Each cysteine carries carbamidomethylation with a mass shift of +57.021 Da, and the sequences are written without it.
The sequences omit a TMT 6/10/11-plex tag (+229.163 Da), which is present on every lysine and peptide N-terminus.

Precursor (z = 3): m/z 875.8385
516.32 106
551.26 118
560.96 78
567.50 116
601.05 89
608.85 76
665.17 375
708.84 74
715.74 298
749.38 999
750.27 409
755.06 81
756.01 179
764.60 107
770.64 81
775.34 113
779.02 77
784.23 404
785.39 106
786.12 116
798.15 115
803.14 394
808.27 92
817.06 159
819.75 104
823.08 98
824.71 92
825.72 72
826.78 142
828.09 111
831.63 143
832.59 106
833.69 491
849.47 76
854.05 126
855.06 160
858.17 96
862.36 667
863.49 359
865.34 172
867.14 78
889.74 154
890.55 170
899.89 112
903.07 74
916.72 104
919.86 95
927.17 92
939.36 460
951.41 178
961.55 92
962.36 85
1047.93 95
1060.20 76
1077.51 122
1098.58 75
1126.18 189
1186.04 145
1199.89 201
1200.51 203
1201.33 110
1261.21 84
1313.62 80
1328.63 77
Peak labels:
  749.38 y4
  862.36 y5
  961.55 y6
  1098.58 y7
  1200.51 b6
  1313.62 b7
  764.60 b9²⁺
  939.36 b12²⁺
  516.32 b5-H3PO4²⁺
  608.85 b7-H3PO4²⁺
  1328.63 b8-H3PO4
  665.17 b8-H3PO4²⁺
  784.23 b10-H3PO4²⁺
  833.69 b11-H3PO4²⁺
  750.27 y4 iso1
  863.49 y5 iso1
  1201.33 b6 iso1
Shortlist:
1. KFS[+79.9663]LDALITHVLPFEK 85%
2. KFSLDALIT[+79.9663]HVLPFEK 10%
The site of the modification is ambiguous.
PTMs: phosphorylation on S3
Theoretical neutral mass: 2624.4951 Da
Precursor mass error: -0.6 ppm
Precursor neutral mass: 2624.494 Da
Residues the ladder does not order: K1-A6, I8-T9, P13-K16

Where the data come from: The biological source of the sample is Homo sapiens. The sample: material: liver biopsy; clinical group: chronic hepatitis C virus infection; treatment: before and after direct-acting antiviral therapy mixed in TMT plex. Spectra from Orbitrap Fusion. Low-resolution MS/MS; allow 0.5 m/z on fragment masses.